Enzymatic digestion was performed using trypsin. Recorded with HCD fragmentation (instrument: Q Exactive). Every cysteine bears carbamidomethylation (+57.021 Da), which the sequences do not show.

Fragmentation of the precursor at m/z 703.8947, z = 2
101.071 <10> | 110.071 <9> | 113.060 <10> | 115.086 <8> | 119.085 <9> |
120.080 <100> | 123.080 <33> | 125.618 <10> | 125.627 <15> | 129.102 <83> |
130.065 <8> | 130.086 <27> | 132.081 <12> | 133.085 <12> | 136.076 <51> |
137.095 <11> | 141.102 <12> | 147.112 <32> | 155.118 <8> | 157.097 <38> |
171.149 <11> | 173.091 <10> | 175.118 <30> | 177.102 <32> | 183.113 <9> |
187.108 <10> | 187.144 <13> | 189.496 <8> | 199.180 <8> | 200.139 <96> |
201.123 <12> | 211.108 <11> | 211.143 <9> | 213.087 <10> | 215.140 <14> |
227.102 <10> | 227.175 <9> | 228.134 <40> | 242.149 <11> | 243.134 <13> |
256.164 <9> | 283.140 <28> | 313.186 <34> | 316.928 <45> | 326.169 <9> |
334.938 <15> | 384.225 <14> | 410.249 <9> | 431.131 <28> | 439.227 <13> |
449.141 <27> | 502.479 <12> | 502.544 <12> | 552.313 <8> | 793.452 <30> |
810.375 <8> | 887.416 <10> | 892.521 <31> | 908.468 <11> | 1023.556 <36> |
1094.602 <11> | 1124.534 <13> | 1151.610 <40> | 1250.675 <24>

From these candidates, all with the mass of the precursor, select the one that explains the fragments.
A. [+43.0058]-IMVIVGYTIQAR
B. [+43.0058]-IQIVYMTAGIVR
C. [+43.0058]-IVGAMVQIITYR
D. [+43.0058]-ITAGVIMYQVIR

The answer is C, [+43.0058]-IVGAMVQIITYR. Matching b and y ions: 3 for A, 3 for B, 13 for C and 3 for D.

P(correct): 90%
Fragment assignments:
129.102	a1
136.076	imm Y
228.134	VGA internal
1151.610	y10
157.097	b1
1023.556	y8
313.186	b3
892.521	y7
175.118	y1
793.452	y6
1250.675	y11
384.225	b4
439.227	y3
1094.602	y9
101.071	imm Q
256.164	b2
552.313	y4